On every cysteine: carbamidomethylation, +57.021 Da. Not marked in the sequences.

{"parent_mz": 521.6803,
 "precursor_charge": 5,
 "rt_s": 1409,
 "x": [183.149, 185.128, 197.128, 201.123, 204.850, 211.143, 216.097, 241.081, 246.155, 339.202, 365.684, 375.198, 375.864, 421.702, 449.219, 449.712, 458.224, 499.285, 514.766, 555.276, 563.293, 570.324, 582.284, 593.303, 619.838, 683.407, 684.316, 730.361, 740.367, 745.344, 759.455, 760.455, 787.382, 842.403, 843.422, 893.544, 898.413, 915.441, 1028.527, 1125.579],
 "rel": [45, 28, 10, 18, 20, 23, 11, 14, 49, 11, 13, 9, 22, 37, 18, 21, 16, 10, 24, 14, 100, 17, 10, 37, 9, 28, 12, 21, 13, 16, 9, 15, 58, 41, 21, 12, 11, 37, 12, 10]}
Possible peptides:
#1 IAAGEKIPLSQEEIPLQGHAFEAR | 99%
Share of listed intensity explained: 78%; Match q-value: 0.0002; Protein: Methylcrotonoyl-CoA carboxylase subunit alpha, mitochondrial (Mccc1, Q99MR8); Species: Mus musculus; Precursor neutral mass: 2603.365 Da
Assigned peaks: 183.149: int IP-28; 185.128: b2; 201.123: int LS; 211.143: int IP; 216.097: int SQ; 246.155: y2; 339.202: int PLQ; 365.684: y6(2+); 375.198: y3; 375.864: y10(3+); 449.219: y8-18(2+); 449.712: y8-17(2+); 458.224: y8(2+); 514.766: y9(2+); 555.276: int PLSQE; 563.293: y10(2+); 570.324: b6; 593.303: y5; 619.838: y11(2+); 683.407: b7; 684.316: int PLSQEE; 730.361: y6; 740.367: y13-17(2+); 787.382: y7; 893.544: b9; 898.413: y8-17; 915.441: y8; 1028.527: y9; 1125.579: y10

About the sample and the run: Sampled organism(s): Mus musculus. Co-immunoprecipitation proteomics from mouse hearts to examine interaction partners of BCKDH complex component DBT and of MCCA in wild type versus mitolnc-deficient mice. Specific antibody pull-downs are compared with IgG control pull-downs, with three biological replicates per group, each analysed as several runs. Sample conditions: genotype: wild type; treatment: anti-MCCA antibody pull-down. Enzyme: trypsin. Spectra from Q Exactive, fragmentation method HCD.